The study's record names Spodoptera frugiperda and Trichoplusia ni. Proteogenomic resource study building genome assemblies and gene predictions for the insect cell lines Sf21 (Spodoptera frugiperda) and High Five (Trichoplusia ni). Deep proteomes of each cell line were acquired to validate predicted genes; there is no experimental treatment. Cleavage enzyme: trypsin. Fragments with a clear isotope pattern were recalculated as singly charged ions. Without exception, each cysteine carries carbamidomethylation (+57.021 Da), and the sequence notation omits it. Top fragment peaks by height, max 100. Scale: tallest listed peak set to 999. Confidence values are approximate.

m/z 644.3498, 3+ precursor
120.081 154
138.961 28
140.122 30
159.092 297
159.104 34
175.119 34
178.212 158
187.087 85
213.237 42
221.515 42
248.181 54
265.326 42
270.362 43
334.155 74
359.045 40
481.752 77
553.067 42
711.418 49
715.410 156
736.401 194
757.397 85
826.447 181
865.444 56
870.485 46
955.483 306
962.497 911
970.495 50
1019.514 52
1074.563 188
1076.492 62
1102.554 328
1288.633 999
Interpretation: LLCELQLVPEFAETLR
Posterior probability: 90%
Not ruled out: n/a
PTMs: only the fixed ones
Molecular formula: C87H143N21O26S
Monoisotopic mass: 1930.0234 Da
Error: +2.2 ppm
Explained intensity: 32%
Backbone bonds with an ion: 6 of 15
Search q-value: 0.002
Protein's organism: Trichoplusia ni
Precursor neutral mass: 1930.028 Da
Assigned peaks:
120.08	Imm-F
175.12	y1
481.75	y8(2+)
736.40	y6
757.40	b6
865.44	y7
870.49	b7
962.50	y8